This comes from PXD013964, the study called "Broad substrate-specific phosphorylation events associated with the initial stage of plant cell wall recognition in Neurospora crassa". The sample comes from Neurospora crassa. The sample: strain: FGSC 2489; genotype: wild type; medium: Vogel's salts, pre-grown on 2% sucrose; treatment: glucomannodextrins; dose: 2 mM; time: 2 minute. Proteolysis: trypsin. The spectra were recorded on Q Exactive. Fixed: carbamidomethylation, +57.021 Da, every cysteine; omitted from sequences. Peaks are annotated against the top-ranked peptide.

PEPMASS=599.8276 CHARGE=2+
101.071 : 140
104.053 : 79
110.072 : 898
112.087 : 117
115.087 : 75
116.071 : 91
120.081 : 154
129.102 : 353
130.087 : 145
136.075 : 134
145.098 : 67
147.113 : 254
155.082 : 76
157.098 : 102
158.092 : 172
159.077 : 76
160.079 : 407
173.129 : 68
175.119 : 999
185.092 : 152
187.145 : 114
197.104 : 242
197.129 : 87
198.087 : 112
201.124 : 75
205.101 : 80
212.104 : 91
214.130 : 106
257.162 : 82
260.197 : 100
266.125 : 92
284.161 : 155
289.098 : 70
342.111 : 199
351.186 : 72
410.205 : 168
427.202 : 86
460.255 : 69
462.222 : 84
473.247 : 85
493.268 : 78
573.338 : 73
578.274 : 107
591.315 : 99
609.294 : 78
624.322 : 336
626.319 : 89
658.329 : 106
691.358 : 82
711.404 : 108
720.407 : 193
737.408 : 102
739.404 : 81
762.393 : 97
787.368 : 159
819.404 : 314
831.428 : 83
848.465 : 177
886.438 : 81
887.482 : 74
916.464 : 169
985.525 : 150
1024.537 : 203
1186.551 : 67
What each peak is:
175.119: y1
460.255: y4
573.338: y5
720.407: y6
848.465: y7
985.525: y8
493.268: y8^2
214.130: b2
351.186: b3
626.319: b5
739.404: b6
1024.537: b9
158.092: y1-NH3
197.104: b2-NH3
462.222: b4-NH3
609.294: b5-NH3
711.404: a6
591.315: p-NH3^2
266.125: HQ internal
101.071: imm. Q
110.072: imm. H
112.087: imm. R-NH3
120.081: imm. F
Best match: GRHQFIIGDR [very strong]
Mods: none
Formula: C52H83N19O14
Theoretical neutral mass: 1197.6367 Da
Precursor error: +3.3 ppm
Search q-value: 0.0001
Species: Neurospora crassa
Measured neutral mass: 1197.641 Da
Residues whose order the peaks leave open: G1-R2, I7-D9